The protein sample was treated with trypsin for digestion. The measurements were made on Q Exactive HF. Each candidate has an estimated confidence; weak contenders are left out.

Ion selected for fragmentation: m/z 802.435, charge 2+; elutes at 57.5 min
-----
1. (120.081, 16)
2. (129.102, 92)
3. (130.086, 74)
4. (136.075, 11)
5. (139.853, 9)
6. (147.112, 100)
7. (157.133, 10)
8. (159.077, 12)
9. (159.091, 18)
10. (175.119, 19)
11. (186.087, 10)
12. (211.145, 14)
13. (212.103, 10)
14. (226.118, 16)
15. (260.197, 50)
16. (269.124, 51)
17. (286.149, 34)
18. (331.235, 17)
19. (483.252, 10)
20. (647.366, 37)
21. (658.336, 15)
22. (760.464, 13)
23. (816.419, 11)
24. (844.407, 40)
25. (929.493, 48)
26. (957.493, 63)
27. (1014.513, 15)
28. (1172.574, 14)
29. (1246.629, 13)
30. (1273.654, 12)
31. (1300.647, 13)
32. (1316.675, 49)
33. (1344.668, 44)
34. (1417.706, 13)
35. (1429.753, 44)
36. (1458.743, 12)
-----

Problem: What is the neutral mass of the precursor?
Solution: 1602.855 Da = 2 × (m/z − 1.00728).

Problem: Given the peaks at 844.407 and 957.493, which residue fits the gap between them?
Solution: A gap of 113.086 fits leucine or isoleucine (L/I), residue mass 113.084.

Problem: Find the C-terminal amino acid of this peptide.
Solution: Lysine [K].

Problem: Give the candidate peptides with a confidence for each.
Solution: ERPQFWIGTGTALK (prob. 99%)

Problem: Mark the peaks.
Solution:
147.112 y(1)
129.102 y(1)-H2O
130.086 y(1)-NH3
957.493 b(7)
269.124 b(2)-NH3
260.197 y(2)
1316.675 a(12)
929.493 y(9)-NH3
1344.668 b(12)
844.407 b(6)
647.366 y(7)
286.149 b(2)
159.091 immonium W
331.235 y(3)
120.081 immonium F
226.118 int. PQ
1014.513 b(8)
658.336 b(5)
1172.574 b(10)
760.464 y(8)
159.077 int. GT
1273.654 b(11)
816.419 a(6)

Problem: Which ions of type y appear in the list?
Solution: y1, y2, y3, y7 and y8.

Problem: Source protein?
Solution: Predicted lactoylglutathione lyase (SAMN04488557_3290, A0A1I7NSN3, Hyphomicrobium facile), residues 53 to 66.

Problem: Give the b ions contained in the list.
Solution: b2, b5, b6, b7, b8, b10, b11 and b12.